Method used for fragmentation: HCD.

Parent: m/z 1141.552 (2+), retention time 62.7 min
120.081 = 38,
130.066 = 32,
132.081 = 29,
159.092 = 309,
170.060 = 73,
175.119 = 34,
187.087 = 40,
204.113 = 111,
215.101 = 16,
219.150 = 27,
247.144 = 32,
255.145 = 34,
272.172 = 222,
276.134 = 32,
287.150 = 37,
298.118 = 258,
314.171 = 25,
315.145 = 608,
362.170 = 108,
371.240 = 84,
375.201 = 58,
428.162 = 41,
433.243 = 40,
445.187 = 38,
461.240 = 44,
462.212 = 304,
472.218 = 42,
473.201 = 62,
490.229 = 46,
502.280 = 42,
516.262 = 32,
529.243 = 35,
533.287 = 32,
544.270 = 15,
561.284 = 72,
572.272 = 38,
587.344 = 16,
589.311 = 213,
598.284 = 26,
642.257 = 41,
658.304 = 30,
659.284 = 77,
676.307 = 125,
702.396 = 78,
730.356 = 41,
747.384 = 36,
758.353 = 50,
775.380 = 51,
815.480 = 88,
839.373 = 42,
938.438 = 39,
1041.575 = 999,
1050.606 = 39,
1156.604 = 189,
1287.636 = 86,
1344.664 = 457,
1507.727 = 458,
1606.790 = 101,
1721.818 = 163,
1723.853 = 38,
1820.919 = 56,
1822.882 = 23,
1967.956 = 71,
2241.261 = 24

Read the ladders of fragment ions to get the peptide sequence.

Precursor record: m/z 1141.552 | charge 2+ | neutral mass 2281.089 Da.

The y series goes from the C-terminus, and its starting value is water plus a proton (19.018):
y1 175.119: +156.101 = R
y2 272.172: +97.053 = P
y3 371.240: +99.068 = V
y4 502.280: +131.040 = M
y5 589.311: +87.031 = S
y6 702.396: +113.085 = L/I
y7 815.480: +113.084 = L/I
y9 1041.575: +226.095 = a gap consistent with E + P
y10 1156.604: +115.029 = D
y11 1287.636: +131.032 = M
y12 1344.664: +57.028 = G
y13 1507.727: +163.063 = Y
y14 1606.790: +99.063 = V
y15 1721.818: +115.028 = D
y17 1967.956: +246.138 = a gap consistent with F + V
MH+ minus the last y ion: 314.14 = a gap consistent with Q + W

For the b series, read from the N-terminus and start from a proton (1.007):
b2 315.145: +314.138 = a gap consistent with Q + W
b3 462.212: +147.067 = F
b4 561.284: +99.072 = V
b5 676.307: +115.023 = D
b6 775.380: +99.073 = V
b7 938.438: +163.058 = Y

These steps get as far as <314.138>FVDVYGMD<226.095>LLSMVPR, leaving the gaps open. L = Leu or Ile.

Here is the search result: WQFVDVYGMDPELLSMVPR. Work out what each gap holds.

- WQ: calculated 314.138, observed 314.138
- PE: calculated 226.095, observed 226.095
Its calculated mass is 2281.091 Da, and the precursor gives 2281.089.

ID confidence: confident
Peak identities: 120.081: imm. F; 159.092: imm. W; 175.119: y1+; 215.101: internal VD; 219.150: internal FV-CO; 247.144: internal FV; 255.145: y2-NH3+; 272.172: y2+; 276.134: internal QF; 287.150: a2+; 298.118: b2-NH3+; 314.171: internal VDV; 315.145: b2+; 362.170: internal FVD; 371.240: y3+; 375.201: internal QFV; 445.187: b3-NH3+; 461.240: internal FVDV; 462.212: b3+; 490.229: internal QFVD; 502.280: y4+; 533.287: a4+; 561.284: b4+; 589.311: y5+; 658.304: b5-H2O+; 659.284: b5-NH3+; 676.307: b5+; 702.396: y6+; 747.384: a6+; 758.353: b6-NH3+; 775.380: b6+; 815.480: y7+; 938.438: b7+; 1041.575: y9+; 1156.604: y10+; 1287.636: y11+; 1344.664: y12+; 1507.727: y13+; 1606.790: y14+; 1721.818: y15+; 1967.956: y17+